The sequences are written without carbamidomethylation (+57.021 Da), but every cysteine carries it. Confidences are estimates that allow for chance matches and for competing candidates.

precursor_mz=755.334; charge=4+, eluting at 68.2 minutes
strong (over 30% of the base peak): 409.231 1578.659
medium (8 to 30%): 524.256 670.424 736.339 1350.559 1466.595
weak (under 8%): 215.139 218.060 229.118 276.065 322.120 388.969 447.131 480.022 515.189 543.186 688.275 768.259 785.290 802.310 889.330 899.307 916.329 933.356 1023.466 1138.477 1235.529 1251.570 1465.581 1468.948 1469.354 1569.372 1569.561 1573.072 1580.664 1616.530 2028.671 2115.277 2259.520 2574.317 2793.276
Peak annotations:
409.23,y3 +PHR
524.26,y4 +D
736.34,y6 +PD
218.06,b2 +GC
447.13,b4 +DN
688.28,b6 +LQ
802.31,b7 +N
933.36,b8 +M
543.19,b5-NH3
785.29,b7-NH3
916.33,b8-NH3
229.12,internal ID
276.07,internal CD
Best candidate: GCDNLQNMVIDCTTEFLRDPDDPHR
Reliability: highly likely
Modifications: only the fixed ones; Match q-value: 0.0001; Taxon: Schistosoma mansoni; Observed mass: 3017.307 Da

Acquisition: The sample was sourced from Schistosoma mansoni. Recorded for this sample: material: esophageal fragment; time: adult, 45 days after mouse infection. Cleavage enzyme: trypsin.